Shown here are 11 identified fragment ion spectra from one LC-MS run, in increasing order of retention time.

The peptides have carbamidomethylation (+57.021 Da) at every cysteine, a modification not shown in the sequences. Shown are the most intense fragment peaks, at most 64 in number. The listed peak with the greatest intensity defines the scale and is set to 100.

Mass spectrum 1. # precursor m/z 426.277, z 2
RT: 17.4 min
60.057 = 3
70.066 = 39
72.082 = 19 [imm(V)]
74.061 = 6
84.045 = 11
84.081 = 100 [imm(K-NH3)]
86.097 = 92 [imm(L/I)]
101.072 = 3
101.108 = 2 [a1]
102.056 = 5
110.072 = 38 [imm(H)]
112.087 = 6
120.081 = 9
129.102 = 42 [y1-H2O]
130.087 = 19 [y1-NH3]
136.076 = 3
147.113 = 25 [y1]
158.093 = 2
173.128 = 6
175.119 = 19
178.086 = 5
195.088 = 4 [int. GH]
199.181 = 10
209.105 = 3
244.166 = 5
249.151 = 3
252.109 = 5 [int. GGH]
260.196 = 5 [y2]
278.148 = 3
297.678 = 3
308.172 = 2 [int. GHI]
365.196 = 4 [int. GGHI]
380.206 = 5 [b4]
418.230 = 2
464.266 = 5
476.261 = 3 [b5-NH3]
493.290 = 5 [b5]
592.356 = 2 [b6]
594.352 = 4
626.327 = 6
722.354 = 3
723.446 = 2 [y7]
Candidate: KGGHIVIK 99%
Precursor neutral mass: 850.539 Da

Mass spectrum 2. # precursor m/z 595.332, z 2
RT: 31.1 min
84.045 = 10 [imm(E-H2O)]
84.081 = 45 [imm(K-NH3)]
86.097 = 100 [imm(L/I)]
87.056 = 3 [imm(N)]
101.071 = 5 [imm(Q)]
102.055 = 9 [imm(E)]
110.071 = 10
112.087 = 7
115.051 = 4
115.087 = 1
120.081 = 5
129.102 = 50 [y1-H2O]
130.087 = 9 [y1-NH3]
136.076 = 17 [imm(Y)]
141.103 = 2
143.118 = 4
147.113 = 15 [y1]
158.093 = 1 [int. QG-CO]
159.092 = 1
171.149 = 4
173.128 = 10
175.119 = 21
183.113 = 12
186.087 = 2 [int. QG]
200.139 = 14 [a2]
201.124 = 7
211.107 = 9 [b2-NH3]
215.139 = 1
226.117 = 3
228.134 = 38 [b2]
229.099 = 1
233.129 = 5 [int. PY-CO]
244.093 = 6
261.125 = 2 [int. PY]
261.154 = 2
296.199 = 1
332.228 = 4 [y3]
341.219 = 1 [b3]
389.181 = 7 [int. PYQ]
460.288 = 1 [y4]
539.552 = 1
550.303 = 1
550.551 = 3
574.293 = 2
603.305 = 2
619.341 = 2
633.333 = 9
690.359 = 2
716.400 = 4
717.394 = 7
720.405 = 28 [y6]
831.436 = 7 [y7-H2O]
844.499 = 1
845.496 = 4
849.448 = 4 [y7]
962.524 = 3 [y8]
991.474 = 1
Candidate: INIEPYQGKK 99%
Taxon: Arabidopsis thaliana
Precursor neutral mass: 1188.649 Da

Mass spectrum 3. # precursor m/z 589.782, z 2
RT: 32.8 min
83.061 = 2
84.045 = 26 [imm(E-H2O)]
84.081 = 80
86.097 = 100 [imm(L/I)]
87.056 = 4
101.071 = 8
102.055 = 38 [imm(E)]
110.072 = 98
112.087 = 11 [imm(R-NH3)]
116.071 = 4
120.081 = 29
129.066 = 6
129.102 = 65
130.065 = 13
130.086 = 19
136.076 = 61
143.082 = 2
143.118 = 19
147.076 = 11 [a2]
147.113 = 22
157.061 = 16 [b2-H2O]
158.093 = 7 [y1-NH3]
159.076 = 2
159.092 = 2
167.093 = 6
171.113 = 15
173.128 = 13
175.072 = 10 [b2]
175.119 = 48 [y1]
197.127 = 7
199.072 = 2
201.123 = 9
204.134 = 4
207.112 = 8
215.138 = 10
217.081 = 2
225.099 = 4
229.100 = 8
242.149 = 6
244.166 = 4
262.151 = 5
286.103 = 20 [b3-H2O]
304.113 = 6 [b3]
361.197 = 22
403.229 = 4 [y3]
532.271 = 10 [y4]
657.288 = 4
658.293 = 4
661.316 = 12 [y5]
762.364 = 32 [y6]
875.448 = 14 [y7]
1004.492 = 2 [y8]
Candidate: SSELTEEVER 99%
Precursor neutral mass: 1177.549 Da

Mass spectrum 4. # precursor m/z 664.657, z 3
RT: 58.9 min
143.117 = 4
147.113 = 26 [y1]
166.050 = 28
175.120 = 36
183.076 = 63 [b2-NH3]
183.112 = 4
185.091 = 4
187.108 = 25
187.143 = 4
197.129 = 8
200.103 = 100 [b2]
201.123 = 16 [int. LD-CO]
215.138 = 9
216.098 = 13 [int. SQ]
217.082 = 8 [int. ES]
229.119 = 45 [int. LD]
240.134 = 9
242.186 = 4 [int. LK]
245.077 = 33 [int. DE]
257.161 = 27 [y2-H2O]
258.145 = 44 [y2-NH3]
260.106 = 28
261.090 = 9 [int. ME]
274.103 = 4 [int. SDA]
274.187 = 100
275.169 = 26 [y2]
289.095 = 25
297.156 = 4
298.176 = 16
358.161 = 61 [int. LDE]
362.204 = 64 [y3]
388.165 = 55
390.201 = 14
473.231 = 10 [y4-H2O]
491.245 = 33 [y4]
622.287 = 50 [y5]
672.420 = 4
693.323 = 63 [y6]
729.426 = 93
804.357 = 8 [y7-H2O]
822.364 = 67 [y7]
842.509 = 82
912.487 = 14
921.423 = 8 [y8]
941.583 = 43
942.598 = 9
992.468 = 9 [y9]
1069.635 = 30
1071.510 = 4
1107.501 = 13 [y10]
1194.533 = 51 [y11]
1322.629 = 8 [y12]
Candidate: AQLDELKSDAVEAMESQK 99%
Precursor neutral mass: 1990.949 Da
Probably co-isolated: VCQVIGAIVDVR (2+), giving 175.12 y1; 260.11 b2; 274.19 y2; 388.17 b3; 729.43 y7; 842.51 y8; 941.58 y9; 1069.64 y10

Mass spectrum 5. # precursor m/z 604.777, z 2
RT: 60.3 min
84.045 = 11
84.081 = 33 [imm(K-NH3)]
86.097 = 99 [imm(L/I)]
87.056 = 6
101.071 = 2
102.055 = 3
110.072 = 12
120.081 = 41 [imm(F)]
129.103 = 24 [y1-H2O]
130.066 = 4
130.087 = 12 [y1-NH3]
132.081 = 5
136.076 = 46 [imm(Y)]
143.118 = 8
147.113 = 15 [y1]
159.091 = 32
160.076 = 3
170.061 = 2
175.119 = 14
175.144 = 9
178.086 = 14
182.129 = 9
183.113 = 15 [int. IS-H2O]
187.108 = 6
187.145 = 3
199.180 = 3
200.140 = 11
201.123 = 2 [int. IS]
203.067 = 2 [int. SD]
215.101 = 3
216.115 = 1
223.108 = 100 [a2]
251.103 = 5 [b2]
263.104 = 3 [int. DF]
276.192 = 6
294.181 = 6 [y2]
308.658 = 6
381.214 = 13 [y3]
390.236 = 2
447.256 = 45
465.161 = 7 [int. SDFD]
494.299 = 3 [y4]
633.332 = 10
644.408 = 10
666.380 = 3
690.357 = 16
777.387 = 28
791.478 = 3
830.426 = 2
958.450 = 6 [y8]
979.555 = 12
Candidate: SYSDFDISFK 99%
Precursor neutral mass: 1207.539 Da

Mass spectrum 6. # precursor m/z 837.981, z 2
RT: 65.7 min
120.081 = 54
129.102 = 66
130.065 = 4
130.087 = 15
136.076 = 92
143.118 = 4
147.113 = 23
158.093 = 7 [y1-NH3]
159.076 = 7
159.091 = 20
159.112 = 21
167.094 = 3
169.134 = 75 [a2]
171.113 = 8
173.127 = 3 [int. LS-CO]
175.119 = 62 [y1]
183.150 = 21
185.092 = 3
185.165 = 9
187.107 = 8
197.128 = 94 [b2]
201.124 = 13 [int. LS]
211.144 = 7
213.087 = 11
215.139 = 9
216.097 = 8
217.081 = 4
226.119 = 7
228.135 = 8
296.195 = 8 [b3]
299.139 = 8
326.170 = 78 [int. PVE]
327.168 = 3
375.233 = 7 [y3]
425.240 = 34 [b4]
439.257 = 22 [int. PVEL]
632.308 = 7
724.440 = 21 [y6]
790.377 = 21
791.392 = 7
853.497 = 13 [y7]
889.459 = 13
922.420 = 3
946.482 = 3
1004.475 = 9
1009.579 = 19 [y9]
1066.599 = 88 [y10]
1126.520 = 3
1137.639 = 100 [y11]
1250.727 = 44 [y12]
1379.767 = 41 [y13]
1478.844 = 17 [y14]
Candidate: VPVELAGGVEHVLSIR 99%
Precursor neutral mass: 1673.947 Da

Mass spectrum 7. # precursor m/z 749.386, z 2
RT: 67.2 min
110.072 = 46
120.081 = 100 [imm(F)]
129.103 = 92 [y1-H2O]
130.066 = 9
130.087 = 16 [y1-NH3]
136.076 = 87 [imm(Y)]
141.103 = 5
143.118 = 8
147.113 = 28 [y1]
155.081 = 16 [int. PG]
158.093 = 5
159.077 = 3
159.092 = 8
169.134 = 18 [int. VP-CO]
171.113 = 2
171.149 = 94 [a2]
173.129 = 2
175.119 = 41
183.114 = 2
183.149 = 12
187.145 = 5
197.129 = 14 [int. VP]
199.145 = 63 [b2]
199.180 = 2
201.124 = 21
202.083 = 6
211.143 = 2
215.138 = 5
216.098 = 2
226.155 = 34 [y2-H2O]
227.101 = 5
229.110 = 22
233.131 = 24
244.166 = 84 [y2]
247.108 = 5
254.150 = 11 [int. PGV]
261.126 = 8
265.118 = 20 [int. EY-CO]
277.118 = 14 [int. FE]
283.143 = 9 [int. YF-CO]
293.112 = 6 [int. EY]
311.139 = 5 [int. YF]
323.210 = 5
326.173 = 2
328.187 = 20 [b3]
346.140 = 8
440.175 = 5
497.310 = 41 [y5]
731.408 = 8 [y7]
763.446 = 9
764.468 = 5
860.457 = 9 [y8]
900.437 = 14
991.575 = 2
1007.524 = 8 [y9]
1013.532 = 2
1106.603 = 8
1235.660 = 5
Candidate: VVEYFESFPGVPK 99%
Precursor neutral mass: 1496.757 Da

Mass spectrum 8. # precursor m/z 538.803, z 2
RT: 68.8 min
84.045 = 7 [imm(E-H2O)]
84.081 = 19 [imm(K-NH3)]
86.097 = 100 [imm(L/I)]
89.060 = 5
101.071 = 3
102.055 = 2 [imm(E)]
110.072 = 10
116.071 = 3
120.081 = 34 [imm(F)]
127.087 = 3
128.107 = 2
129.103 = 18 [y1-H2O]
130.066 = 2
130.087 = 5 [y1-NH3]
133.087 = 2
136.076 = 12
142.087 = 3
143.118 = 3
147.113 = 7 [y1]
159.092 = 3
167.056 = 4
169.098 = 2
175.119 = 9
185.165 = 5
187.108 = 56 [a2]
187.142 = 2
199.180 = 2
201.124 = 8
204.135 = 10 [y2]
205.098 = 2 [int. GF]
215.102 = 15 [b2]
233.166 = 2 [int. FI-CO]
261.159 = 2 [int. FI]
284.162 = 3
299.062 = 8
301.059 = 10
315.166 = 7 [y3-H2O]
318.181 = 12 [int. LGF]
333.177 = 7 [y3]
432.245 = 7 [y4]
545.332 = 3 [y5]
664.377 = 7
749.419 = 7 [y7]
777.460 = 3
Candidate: DVLGFIVEGK 99%
Precursor neutral mass: 1075.591 Da

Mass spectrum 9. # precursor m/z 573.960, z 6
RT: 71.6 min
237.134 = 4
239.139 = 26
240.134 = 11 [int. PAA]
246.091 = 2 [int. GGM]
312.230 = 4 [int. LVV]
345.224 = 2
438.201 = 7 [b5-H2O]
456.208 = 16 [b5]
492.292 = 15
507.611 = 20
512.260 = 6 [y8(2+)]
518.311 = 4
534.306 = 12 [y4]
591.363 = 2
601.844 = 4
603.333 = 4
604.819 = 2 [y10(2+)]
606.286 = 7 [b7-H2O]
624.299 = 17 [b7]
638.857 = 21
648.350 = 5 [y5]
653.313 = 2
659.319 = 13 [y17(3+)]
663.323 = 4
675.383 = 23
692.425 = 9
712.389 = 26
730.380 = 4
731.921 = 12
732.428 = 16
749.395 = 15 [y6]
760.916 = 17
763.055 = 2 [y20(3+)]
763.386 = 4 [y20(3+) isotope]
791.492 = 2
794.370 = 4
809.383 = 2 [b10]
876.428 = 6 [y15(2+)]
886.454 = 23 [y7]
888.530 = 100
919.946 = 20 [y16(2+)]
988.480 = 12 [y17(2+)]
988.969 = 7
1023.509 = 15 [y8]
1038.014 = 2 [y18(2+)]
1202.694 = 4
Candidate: APEGTPAAGGMLVVIVHSAEDVEGKHHTNPYVR 90%
Precursor neutral mass: 3437.716 Da

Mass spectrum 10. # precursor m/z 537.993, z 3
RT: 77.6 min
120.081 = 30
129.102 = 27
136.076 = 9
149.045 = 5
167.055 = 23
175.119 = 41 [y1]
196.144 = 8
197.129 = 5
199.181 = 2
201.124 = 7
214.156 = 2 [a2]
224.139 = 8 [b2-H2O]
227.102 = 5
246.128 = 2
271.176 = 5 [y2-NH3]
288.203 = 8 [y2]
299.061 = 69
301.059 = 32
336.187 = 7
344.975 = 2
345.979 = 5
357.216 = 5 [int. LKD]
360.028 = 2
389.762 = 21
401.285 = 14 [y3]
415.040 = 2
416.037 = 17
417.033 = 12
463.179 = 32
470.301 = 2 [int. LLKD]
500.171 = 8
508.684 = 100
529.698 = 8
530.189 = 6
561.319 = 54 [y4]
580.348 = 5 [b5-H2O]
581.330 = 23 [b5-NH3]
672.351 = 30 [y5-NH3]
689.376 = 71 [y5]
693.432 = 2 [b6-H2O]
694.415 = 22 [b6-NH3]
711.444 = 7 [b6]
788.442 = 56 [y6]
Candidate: QLLKDLIVQCLLR 99%
Precursor neutral mass: 1610.957 Da

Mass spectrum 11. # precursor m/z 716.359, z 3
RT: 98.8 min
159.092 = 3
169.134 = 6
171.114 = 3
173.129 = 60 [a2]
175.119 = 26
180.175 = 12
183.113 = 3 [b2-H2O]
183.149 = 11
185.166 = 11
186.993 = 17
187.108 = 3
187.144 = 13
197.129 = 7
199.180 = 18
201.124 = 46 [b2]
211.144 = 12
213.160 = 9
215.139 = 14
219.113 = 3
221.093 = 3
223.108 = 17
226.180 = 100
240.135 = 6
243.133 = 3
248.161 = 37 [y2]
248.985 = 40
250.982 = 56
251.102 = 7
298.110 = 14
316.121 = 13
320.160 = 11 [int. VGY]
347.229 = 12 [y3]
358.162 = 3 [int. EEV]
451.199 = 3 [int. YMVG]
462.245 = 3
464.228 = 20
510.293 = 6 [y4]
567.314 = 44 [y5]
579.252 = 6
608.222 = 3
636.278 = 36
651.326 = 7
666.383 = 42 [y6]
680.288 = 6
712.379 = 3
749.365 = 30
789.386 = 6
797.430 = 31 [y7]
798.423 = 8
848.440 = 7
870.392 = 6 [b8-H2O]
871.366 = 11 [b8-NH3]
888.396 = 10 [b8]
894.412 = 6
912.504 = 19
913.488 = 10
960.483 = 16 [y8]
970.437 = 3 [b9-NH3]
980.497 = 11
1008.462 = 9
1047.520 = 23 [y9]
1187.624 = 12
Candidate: SLVDNTEEVLSYMVGYVTK 99%
Precursor neutral mass: 2146.055 Da

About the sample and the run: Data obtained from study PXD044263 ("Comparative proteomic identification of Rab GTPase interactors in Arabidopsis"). Species sampled: Arabidopsis thaliana. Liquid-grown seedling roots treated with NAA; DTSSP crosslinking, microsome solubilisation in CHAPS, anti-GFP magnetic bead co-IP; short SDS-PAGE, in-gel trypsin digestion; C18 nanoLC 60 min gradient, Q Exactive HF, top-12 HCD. Sample conditions: strain: Col-0; material: roots; treatment: naphthyl acetic acid; dose: 5 µM; time: 3 days after treatment (17 days growth); medium: 0.3x Murashige and Skoog, 1% sucrose, liquid; extract: anti-GFP co-immunoprecipitation of crosslinked microsomes. The protease used was trypsin.